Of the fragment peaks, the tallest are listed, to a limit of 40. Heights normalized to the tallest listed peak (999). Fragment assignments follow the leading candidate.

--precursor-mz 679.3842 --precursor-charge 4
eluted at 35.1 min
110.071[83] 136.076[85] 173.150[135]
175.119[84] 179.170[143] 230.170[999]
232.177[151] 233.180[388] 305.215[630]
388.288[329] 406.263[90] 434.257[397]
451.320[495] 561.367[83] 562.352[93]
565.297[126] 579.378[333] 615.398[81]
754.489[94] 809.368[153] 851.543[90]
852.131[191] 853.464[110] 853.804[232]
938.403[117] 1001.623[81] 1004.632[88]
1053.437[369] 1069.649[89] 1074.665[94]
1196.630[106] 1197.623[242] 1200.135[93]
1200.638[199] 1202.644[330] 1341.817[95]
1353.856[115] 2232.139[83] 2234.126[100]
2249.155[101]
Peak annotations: 305.22: tag ion | 406.26: a1 | 434.26: b1 | 451.32: y1 | 561.37: y2-H2O | 562.35: y2-NH3 | 565.30: b2 | 579.38: y2 | 615.40: y5(2+) | 809.37: b4 | 938.40: b5 | 1053.44: b6
ID: [+304.2071]-EMDEEDK[+304.2071]AFK[+304.2071]QK[+304.2071] (high)
Elemental formula: C95[13C]28H200N20[15N]8O36S
Theoretical neutral mass: 2713.5103 Da
Precursor error: -1.0 ppm
Protein match: Translation machinery-associated protein 7 (TMA7, Q9Y2S6)
Position in protein: 21-32
Protein's organism: Homo sapiens
Order not fixed by the main ion series: D3-E4, A8-K10

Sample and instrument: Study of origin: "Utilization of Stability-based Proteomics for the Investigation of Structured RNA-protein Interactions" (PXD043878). The sample originates from Homo sapiens. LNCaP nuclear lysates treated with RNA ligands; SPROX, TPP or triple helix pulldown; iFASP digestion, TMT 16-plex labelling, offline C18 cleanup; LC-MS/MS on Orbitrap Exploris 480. Conditions of this sample: strain: LNCaP; material: nuclear lysate. The sample was digested using trypsin. Measured on Orbitrap Exploris 480 (HCD).